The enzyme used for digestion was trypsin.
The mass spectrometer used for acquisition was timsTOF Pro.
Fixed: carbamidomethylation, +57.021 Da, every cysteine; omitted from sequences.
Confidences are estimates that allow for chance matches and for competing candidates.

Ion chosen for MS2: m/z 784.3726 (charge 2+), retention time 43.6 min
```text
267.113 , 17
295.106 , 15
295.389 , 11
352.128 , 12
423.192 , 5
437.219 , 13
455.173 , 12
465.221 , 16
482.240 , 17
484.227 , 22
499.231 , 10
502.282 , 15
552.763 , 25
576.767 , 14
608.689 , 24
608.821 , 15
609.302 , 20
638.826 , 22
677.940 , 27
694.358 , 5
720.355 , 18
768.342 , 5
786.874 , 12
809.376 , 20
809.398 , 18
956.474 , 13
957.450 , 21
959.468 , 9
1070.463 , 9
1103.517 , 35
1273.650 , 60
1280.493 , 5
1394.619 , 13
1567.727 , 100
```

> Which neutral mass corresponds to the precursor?
It comes to 1566.731 Da, via (m/z − 1.00728) × 2.

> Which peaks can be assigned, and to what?
y6	694.358
y7	809.398
y8	956.474
y9	1103.517
y11	1273.650
b2	295.106
b3	352.128
b4	465.221
a2	267.113
a4	437.219

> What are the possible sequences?
MYGIFFDGHPDLR (99%)

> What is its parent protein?
NADH-quinone oxidoreductase subunit C (nuoC, Q9A6X2), residues 118 to 130.

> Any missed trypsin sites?
The peptide contains none.

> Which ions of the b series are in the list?
b2, b3 and b4.